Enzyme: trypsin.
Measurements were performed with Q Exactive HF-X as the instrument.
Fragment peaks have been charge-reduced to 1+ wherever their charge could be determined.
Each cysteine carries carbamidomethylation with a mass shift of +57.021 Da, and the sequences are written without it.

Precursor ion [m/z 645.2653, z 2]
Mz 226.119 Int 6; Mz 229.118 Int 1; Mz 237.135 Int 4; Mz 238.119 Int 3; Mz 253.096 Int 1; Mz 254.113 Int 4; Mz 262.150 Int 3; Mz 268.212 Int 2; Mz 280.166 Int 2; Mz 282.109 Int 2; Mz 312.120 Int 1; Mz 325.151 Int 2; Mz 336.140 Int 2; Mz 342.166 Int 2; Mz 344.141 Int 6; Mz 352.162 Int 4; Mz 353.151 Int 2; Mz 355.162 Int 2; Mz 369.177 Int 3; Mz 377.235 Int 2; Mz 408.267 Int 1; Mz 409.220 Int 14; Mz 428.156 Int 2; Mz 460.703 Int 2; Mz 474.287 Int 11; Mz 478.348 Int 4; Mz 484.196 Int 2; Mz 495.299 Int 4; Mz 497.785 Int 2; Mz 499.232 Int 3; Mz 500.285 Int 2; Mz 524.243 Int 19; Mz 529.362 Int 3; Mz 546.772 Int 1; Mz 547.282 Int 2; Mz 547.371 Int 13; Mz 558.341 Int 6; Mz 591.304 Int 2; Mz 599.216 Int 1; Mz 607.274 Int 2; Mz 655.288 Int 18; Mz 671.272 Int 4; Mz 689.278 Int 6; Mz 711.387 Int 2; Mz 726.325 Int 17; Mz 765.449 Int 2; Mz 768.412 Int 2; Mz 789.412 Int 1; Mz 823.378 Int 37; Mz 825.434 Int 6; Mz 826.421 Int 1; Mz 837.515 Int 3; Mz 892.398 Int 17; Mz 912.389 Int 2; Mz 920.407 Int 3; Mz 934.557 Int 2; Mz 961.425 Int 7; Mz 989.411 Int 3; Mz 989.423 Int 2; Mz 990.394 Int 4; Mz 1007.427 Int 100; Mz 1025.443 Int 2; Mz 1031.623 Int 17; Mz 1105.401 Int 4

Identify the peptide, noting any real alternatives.
AIDS(ph)PAMDFSR (0.99)

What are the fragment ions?
229.12 ID internal; 262.15 y2; 369.18 b4-H3PO4; 409.22 y3; 524.24 y4; 655.29 y5; 726.33 y6; 823.38 y7; 892.40 y8-H3PO4; 1007.43 y9-H3PO4; 1105.40 y9

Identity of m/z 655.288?
m/z 655.288 corresponds to y5, i.e. the last 5 residues (MDFSR), charge 1+.